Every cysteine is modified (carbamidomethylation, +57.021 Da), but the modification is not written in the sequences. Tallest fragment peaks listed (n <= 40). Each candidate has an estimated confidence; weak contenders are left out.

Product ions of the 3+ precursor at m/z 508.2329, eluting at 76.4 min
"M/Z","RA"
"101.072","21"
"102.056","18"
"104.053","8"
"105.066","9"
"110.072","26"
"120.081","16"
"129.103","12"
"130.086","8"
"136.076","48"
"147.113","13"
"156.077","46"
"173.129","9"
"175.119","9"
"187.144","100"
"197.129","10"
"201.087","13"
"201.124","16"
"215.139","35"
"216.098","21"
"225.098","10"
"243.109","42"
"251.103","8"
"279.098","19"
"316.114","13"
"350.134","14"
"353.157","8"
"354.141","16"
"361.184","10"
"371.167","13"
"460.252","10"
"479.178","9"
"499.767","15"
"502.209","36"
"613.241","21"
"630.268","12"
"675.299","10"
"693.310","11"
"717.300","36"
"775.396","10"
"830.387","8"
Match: TLYDAELSQMQSH
Probability correct: 99%
Also possible: none
Modified residues: none; Formula: C64H99N17O24S; Matched intensity: 85%; Protein: Keratin, type II cytoskeletal 3 (KRT3, P12035); Residues: 337-349; Stretches of unproven order: T1-L2, Y3-E6
Explained peaks: y1 = 156.077 | y2 = 243.109 | y3 = 371.167 | y4 = 502.209 | y5 = 630.268 | y6 = 717.300 | y7 = 830.387 | b2 = 215.139 | b6 = 693.310 | y2-18 = 225.098 | y3-18 = 353.157 | y3-17 = 354.141 | y5-17 = 613.241 | b2-18 = 197.129 | b6-18 = 675.299 | a2 = 187.144 | int LS-28 = 173.129 | int AE = 201.087 | int LS = 201.124 | int SQ = 216.098 | int YD-28 = 251.103 | int YD = 279.098 | int DAE = 316.114 | int YDA = 350.134 | int YDAE = 479.178 | imm(Q) = 101.072 | imm(E) = 102.056 | imm(M) = 104.053 | imm(H) = 110.072 | imm(Y) = 136.076

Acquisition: Sample: Homo sapiens. Which fragmentation method? HCD.